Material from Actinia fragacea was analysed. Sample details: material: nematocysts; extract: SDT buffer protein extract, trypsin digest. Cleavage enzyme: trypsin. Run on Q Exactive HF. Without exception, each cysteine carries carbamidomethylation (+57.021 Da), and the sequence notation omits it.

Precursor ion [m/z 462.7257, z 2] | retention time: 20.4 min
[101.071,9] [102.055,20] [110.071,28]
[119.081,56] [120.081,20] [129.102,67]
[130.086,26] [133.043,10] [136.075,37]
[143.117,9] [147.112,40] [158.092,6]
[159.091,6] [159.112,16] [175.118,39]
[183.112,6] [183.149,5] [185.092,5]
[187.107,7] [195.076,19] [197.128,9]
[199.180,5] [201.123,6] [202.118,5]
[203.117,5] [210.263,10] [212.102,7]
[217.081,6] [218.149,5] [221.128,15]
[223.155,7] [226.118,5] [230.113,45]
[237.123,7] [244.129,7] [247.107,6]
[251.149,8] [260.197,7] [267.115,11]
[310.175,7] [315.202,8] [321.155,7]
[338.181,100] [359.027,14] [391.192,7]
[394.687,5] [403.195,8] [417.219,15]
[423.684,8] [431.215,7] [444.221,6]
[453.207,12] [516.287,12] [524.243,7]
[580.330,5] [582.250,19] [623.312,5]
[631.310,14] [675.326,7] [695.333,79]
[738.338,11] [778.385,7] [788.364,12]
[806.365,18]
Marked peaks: 175.12 -> y1 +R | 338.18 -> y2 +Y | 453.21 -> y3 +D | 582.25 -> y4 +E | 695.33 -> y5 +L | 230.11 -> b2 +TQ | 158.09 -> y1-NH3 | 321.16 -> y2-NH3 | 806.37 -> y6-NH3 | 403.20 -> y6-H2O++ | 212.10 -> b2-H2O | 202.12 -> a2 | 315.20 -> a3 | 101.07 -> immonium Q | 102.06 -> immonium E | 136.08 -> immonium Y
Proposed sequence: TQLEDYR 99%
Formula: C39H61N11O15; Calculated mass: 923.4349 Da; Precursor mass error: +2.1 ppm; Matched intensity: 42%; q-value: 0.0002; Protein: Major antigen-like (LOC116302482, A0A6P8ILJ0); Residues whose order the peaks leave open: T1-Q2